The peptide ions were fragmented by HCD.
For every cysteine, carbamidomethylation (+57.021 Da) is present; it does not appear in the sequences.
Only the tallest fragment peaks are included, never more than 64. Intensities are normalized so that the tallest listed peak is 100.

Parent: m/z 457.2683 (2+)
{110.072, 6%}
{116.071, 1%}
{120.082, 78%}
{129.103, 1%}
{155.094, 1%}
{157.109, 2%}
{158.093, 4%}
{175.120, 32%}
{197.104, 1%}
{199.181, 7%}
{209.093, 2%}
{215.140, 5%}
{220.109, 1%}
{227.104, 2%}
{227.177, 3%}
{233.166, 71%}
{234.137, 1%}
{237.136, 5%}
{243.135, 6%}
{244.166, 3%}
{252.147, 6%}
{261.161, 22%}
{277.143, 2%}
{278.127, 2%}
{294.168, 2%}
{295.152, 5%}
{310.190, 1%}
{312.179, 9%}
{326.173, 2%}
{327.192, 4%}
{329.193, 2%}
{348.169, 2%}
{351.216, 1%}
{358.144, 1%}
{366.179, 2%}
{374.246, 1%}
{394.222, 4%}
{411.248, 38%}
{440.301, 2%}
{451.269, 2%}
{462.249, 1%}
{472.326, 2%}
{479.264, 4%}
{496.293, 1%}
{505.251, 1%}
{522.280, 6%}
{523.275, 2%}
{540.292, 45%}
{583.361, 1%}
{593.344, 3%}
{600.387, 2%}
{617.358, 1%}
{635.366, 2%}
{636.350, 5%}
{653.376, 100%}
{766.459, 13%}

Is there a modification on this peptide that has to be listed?
Nope.

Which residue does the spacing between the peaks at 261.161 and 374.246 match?
The step is 113.085; leucine or isoleucine (L/I) has residue mass 113.084 and matches it.

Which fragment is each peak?
y1 175.12
y2 312.18
y3 411.25
y4 540.29
y5 653.38
y5^2+ 327.19
y6 766.46
b2 261.16
b3 374.25
y1-H2O 157.11
y1-NH3 158.09
y2-H2O 294.17
y2-NH3 295.15
y3-NH3 394.22
y4-H2O 522.28
y5-H2O 635.37
y5-NH3 636.35
a2 233.17
LL-CO internal 199.18
LE-CO internal 215.14
LL internal 227.18
VH internal 237.14
LE internal 243.14
EVH-H2O internal 348.17
EVH internal 366.18
LEVH internal 479.26
imm H 110.07
imm F 120.08

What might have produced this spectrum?
FLLEVHR
Estimated probability: 99%

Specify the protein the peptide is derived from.
Centrosomal protein of 76 kDa (CEP76, Q8TAP6), residues 164 to 170.

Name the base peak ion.
Identity of m/z 653.376: y5 - the last 5 residues (LEVHR), charge 1+.

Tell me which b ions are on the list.
b2 and b3.